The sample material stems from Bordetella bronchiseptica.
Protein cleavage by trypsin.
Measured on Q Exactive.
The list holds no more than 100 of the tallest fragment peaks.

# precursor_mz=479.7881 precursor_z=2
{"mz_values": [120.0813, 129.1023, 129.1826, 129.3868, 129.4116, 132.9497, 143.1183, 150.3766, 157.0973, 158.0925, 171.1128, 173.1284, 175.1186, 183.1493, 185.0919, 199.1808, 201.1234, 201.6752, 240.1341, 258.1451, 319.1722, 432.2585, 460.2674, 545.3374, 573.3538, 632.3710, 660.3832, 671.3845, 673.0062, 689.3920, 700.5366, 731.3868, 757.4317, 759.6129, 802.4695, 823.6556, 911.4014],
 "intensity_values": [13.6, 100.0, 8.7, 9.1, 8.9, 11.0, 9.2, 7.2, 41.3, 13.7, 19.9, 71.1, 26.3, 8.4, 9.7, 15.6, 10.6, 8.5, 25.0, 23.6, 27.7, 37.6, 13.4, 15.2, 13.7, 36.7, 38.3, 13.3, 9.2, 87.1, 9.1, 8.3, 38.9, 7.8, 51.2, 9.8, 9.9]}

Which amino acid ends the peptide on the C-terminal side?
The residue is arginine (R).

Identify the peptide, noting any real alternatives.
* GVLGSLLGSR	99%

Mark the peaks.
129.1023 [a2]; 689.3920 [y7]; 173.1284 [int SL-28]; 802.4695 [y8]; 157.0973 [b2]; 432.2585 [y4]; 632.3710 [y6]; 319.1722 [y3]; 175.1186 [y1]; 240.1341 [int LGS-18]; 258.1451 [int LGS]; 171.1128 [int LG]; 545.3374 [y5]; 158.0925 [y1-17]; 671.3845 [y7-18]; 201.1234 [int SL]; 143.1183 [int LG-28]

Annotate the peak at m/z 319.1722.
m/z 319.1722, ion y3, the last 3 residues (GSR), charge 1+.